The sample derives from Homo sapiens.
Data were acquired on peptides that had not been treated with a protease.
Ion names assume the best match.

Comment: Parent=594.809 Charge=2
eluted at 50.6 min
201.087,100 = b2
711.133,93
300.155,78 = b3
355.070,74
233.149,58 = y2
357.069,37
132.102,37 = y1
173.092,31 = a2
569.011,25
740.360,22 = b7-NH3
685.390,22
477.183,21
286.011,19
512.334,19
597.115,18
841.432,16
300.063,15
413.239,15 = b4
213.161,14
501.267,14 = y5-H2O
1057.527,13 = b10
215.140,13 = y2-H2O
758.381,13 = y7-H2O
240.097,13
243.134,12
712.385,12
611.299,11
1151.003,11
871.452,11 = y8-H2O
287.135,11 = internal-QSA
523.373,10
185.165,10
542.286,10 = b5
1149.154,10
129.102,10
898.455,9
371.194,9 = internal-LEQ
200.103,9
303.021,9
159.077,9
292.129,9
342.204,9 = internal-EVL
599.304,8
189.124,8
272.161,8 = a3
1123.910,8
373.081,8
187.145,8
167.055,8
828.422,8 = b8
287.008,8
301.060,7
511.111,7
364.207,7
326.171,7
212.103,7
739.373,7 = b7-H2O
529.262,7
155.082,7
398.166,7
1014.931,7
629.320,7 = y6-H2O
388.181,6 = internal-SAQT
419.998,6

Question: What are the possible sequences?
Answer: AEVLEQSAQTL, 99%

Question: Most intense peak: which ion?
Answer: That peak, m/z 201.087, is b2: the first 2 residues (AE), charge 1+.

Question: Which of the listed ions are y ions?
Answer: y1 and y2.

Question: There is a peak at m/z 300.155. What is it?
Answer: Identity of m/z 300.155: b3 - the first 3 residues (AEV), charge 1+.

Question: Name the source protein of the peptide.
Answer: Ras GTPase-activating protein 4 (RASA4, O43374), residues 406 to 416; number of other genes with the same peptide: 1.